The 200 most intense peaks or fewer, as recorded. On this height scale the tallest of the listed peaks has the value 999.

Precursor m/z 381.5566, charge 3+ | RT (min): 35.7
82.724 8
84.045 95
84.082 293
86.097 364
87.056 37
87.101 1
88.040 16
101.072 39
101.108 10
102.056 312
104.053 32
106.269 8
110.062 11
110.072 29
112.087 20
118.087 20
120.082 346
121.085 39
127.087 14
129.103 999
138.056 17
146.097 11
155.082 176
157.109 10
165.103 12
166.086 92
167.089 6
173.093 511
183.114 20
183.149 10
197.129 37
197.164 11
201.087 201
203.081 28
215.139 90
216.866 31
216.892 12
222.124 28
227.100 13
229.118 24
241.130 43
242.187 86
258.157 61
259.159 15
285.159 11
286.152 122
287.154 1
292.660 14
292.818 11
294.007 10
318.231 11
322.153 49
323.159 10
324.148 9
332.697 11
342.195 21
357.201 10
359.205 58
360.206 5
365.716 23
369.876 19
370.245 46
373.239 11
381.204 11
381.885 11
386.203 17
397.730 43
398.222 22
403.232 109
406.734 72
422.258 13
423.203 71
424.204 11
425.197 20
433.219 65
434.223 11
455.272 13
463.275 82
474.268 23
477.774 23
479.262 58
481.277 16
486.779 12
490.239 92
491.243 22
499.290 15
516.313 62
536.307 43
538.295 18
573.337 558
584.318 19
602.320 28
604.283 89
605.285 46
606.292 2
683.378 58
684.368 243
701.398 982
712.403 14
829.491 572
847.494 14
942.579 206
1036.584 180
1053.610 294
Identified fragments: y1+ = 118.09, y3+ = 403.23, y4+ = 516.31, y5+ = 573.34, y6+ = 701.40, y7+ = 829.49, y8+ = 942.58, y9++ = 536.31, b2+ = 201.09, y2-H2O+ = 229.12, y3-NH3+ = 386.20, y4-NH3+ = 499.29, y6-H2O+ = 683.38, y6-NH3+ = 684.37, y6-H2O++ = 342.20, y7-NH3++ = 406.73, y8-NH3++ = 463.28, y9-H2O+ = 1053.61, a2+ = 173.09, internal IK = 242.19, internal RE-CO = 258.16, internal RE = 286.15, internal IKQ = 370.25, internal QGIR = 455.27, imm(E-H2O) = 84.05, imm(K-NH3) = 84.08, imm(L/I) = 86.10, imm(Q) = 101.07, imm(K) = 101.11, imm(E) = 102.06, imm(R-NH3) = 112.09, imm(L/I) M+1 = 87.10, internal RE-CO M+1 = 259.16, internal RE M+1 = 287.15
Top hit: AEIKQGIREV - 0.99
Mods: none
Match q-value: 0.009
From protein: Syntenin-1 (SDCBP, O00560)
Location: 106-115
Residues the ladder does not order: R8-E9

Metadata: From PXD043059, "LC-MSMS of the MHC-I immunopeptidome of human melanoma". This sample is of Homo sapiens origin. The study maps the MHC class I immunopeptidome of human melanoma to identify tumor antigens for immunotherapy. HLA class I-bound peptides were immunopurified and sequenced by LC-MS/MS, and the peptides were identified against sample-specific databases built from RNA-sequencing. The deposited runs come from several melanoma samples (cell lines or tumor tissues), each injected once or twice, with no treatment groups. Sample conditions: extract: MHC class I immunoprecipitated peptides. Sample preparation did not include digestion with a protease. Tandem mass spectra were obtained on orbitrap.